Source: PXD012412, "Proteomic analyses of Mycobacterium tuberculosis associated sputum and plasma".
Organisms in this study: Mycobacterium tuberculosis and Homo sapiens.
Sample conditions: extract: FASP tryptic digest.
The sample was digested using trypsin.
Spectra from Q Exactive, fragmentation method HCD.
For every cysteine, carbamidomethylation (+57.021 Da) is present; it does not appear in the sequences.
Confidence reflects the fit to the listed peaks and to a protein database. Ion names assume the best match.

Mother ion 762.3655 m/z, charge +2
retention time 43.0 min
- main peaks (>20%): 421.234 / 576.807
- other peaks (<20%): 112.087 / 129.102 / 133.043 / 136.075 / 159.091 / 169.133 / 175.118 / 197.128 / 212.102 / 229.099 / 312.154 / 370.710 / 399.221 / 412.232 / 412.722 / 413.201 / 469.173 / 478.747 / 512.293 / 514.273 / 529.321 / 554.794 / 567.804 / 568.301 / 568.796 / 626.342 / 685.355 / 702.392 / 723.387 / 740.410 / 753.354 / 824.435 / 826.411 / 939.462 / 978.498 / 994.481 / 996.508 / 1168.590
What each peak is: none
Proposed sequence: unidentified
Neutral mass: 1522.716 Da